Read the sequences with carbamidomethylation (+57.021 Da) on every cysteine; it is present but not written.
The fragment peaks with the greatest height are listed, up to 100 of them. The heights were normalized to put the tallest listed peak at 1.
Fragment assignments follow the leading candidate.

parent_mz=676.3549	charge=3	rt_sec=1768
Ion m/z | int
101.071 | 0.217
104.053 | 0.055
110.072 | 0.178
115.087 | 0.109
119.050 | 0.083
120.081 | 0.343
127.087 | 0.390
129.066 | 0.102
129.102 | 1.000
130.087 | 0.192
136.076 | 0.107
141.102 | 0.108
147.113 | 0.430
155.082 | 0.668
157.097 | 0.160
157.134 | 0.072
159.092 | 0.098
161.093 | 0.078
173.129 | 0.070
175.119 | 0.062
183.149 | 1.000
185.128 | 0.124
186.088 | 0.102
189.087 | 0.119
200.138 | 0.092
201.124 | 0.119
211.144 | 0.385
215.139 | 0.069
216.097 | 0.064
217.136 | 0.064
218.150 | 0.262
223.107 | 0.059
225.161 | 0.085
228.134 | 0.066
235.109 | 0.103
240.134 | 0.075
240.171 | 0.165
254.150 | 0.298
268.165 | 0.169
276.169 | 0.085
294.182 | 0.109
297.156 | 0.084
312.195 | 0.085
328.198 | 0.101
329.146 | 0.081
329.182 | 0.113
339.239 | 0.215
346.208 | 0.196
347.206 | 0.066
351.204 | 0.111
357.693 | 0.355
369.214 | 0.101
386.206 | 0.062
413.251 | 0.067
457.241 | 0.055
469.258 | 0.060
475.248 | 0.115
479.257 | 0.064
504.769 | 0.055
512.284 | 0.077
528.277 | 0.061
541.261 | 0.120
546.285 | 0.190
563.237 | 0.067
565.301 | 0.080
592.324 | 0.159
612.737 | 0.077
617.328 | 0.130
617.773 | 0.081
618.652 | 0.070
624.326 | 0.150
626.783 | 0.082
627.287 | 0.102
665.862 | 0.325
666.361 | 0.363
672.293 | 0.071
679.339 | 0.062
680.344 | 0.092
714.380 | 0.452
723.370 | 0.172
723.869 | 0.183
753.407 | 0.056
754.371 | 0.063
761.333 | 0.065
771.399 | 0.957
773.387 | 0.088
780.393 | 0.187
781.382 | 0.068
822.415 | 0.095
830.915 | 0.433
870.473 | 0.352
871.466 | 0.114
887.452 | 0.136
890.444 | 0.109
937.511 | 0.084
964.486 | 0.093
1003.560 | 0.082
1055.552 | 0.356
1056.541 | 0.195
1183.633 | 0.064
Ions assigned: immonium Q at 101.071 | immonium F at 120.081 | int. GP-CO at 127.087 | a2 at 129.102 | y1-NH3 at 130.087 | y1 at 147.113 | int. GP at 155.082 | b2 at 157.097 | int. PL-CO at 183.149 | int. GQ at 186.088 | y2-H2O at 200.138 | y2-NH3 at 201.124 | int. PL at 211.144 | int. LT at 215.139 | int. TN at 216.097 | y2 at 218.150 | int. QV at 228.134 | int. PAA at 240.134 | b3 at 254.150 | int. GPL at 268.165 | int. FK at 276.169 | int. GPAA at 297.156 | y3-H2O at 328.198 | int. AEQ at 329.146 | y3-NH3 at 329.182 | y3 at 346.208 | y7(2+) at 357.693 | int. GPLT at 369.214 | y8(2+) at 386.206 | int. KGQV at 413.251 | y4-H2O at 457.241 | y4 at 475.248 | y11(2+) at 528.277 | int. PLTND at 541.261 | y5 at 546.285 | b6-NH3 at 565.301 | y12(2+) at 592.324 | y6 at 617.328 | y18(3+) at 624.326 | y13(2+) at 665.862 | y13(2+)+i at 666.361 | b7-H2O at 679.339 | y7 at 714.380 | y14(2+) at 723.370 | y14(2+)+i at 723.869 | y8-NH3 at 754.371 | y8 at 771.399 | y15(2+) at 780.393 | y16-NH3(2+) at 822.415 | y16(2+) at 830.915 | y9 at 870.473 | y17(2+) at 887.452 | y19(2+) at 964.486 | y11 at 1055.552 | y12 at 1183.633
Putative peptide: VGPLTNDFKGQVGPAAEQAK
Confidence: 0.99
Mods: none; Monoisotopic mass: 2026.0484 Da; Precursor error: -2.7 ppm; Cleavages seen: 18 of 19; From protein: Apolipoprotein A-I (APOA1, B5XBH3); Taxon: Salmo salar; Order taken from the database: G10-Q11

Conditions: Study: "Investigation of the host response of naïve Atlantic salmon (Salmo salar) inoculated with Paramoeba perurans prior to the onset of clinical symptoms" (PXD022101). Source organism: Salmo salar. Sample details: material: blood serum. Digest: trypsin. Spectra from Q Exactive, fragmentation method HCD.